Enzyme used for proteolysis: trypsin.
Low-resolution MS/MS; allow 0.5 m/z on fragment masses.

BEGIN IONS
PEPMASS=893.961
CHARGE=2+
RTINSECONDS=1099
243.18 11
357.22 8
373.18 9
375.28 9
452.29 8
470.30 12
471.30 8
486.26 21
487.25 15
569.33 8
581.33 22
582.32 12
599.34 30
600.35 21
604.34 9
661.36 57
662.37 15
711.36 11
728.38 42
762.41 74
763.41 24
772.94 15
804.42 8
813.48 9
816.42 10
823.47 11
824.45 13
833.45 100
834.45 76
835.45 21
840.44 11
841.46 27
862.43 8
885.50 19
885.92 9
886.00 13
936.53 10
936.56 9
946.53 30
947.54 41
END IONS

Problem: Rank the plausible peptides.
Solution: ELINEELIATGNDVTR (prob. 0.99)

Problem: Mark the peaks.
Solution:
  375.28 y3
  604.34 y5
  661.36 y6
  762.41 y7
  833.45 y8
  946.53 y9
  772.94 y14++
  243.18 b2
  470.30 b4
  599.34 b5
  728.38 b6
  841.46 b7
  357.22 y3-H2O
  816.42 y8-NH3
  452.29 b4-H2O
  581.33 b5-H2O
  711.36 b6-NH3
  823.47 b7-H2O
  824.45 b7-NH3
  936.53 b8-H2O
  813.48 a7
  662.37 y6 13C
  763.41 y7 13C

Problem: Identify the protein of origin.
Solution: Polyphosphoinositide phosphatase (FIG4, P42837), residues 624 to 639.

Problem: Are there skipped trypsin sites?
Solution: No missed cleavages.